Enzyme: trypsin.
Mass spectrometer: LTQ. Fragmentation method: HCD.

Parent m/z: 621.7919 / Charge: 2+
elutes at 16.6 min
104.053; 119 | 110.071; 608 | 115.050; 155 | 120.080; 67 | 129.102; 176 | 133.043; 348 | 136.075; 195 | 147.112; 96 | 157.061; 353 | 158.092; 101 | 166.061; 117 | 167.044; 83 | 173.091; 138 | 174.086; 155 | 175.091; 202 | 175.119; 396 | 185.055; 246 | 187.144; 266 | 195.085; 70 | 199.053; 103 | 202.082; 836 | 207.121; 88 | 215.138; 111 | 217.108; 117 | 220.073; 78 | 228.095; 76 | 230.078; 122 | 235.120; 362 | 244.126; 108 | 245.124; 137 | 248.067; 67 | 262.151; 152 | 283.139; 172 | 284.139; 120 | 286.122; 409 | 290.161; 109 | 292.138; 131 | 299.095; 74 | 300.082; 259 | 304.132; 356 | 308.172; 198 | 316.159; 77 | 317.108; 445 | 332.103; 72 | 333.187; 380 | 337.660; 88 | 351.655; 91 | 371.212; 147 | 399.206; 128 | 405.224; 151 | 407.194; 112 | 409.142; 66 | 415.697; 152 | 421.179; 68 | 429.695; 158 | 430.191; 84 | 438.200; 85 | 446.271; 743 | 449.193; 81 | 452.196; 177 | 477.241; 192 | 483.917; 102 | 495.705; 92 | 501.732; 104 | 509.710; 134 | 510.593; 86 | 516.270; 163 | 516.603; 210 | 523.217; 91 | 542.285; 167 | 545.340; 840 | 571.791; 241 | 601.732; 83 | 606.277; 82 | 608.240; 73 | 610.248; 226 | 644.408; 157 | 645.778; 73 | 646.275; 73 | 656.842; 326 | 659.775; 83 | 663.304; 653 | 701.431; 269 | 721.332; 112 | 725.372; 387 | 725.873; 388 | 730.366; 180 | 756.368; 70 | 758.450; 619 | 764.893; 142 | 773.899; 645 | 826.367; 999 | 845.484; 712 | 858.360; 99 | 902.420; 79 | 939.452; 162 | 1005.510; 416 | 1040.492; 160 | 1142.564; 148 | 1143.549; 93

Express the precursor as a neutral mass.
Taking the proton mass 1.00728 off the m/z and then multiplying by 2 gives 1241.569 Da.

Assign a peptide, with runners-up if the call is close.
MATIYGEGGTSR (firm)

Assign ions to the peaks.
ion	m/z
M immonium	104.053
Y immonium	136.075
y1-NH3	158.092
a2	175.091
y1	175.119
y2-NH3	245.124
y2	262.151
b3-H2O	286.122
b3	304.132
b4-H2O	399.206
y5	477.241
y6	606.277
y7-NH3	646.275
y7	663.304
y8	826.367
y9	939.452
y10	1040.492

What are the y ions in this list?
y1, y2, y5, y6, y7, y8, y9 and y10.

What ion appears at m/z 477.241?
m/z: 477.241 | Ion: y5 | Description: the last 5 residues (GGTSR), charge 1+